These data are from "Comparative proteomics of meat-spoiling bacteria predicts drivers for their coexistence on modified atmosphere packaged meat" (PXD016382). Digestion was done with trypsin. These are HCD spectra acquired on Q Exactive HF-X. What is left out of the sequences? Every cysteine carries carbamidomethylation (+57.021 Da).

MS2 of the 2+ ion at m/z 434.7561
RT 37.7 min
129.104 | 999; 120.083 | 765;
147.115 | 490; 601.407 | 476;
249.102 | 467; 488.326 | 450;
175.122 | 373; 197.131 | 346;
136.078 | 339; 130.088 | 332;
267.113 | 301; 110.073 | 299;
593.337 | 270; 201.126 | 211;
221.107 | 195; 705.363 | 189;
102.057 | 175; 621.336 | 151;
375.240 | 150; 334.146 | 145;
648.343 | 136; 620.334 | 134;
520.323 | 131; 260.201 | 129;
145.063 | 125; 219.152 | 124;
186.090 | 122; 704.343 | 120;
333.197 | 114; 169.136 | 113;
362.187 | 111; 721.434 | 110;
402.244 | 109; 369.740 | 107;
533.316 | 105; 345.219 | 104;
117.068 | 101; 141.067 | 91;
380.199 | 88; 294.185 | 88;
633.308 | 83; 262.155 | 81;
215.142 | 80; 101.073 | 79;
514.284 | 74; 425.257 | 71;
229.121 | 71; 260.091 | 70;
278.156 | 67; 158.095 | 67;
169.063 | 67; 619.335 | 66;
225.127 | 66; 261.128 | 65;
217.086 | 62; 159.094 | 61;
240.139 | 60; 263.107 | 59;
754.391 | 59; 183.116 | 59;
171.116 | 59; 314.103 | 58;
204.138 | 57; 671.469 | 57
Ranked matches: {"FKDFAIK": "good"}
PTMs: none; Precursor error: +14.0 ppm; Backbone bonds with an ion: 4 of 6; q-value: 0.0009
Ions assigned:
- imm. F, 120.08
- y1-NH3, 130.09
- y1, 147.12
- y2, 260.20
- b4-NH3 2+, 261.13
- y5, 593.34
- b6-NH3, 705.36
- y6, 721.43